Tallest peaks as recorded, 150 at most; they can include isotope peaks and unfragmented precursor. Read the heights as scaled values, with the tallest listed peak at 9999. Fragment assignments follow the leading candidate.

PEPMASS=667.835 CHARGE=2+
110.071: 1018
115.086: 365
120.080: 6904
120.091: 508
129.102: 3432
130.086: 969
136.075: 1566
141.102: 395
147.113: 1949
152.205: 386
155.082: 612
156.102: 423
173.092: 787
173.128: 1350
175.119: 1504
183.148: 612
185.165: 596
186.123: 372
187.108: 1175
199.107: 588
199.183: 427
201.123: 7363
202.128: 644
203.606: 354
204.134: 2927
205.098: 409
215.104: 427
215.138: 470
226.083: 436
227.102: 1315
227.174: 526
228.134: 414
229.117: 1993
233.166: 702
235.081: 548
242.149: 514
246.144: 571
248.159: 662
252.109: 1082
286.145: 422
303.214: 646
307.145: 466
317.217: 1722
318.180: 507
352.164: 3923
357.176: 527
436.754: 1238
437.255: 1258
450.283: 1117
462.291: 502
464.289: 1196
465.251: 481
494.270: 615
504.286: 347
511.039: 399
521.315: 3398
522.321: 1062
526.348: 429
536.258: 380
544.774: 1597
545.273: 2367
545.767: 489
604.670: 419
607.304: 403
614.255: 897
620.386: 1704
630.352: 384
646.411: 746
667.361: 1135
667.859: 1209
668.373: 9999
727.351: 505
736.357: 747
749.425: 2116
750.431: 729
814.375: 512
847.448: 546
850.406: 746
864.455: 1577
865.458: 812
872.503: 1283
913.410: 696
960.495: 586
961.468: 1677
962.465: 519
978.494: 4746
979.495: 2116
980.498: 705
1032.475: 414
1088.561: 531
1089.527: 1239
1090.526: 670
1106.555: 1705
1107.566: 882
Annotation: imm F = 120.080, y1-H2O = 129.102, y1-NH3 = 130.086, y1 = 147.113, a2 = 201.123, a2 13C = 202.128, b2 = 229.117, internal-LQ = 242.149, y2 = 303.214, internal-VAF = 318.180, b3 = 357.176, y3 = 450.283, y4-NH3 = 504.286, y4 = 521.315, y4 13C = 522.321, y9-H2O^2+ = 544.774, y9-NH3^2+ = 545.273, y5 = 620.386, y6 = 749.425, y6 13C = 750.431, y7 = 864.455, y7 13C = 865.458, y8-H2O = 960.495, y8-NH3 = 961.468, y8-NH3 13C = 962.465, y8 = 978.494, y8 13C = 979.495, y8 13C2 = 980.498, b9 = 1032.475, y9-H2O = 1088.561, y9-NH3 = 1089.527, y9-NH3 13C = 1090.526, y9 = 1106.555, y9 13C = 1107.566
Rank 1: DLQNDEVAFRK (0.99)
Mods: none
Theoretical neutral mass: 1333.6626 Da
Cleavages seen: 9 of 10
From protein: Small ribosomal subunit protein eS1 (RPS3A, P61247)
Position in protein: 73-83
Taxon: Homo sapiens
Cleavage: one end was not made by the enzyme
Order taken from the database: D1-L2

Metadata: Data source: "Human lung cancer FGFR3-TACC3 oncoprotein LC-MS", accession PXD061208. Species of origin: Homo sapiens. Conditions of this sample: strain: A549; material: cell lysate immunoprecipitate; genotype: FGFR3 overexpression; extract: anti-FLAG immunoprecipitation. The enzyme used for digestion was trypsin. Run on Orbitrap Exploris 480, fragmented with HCD.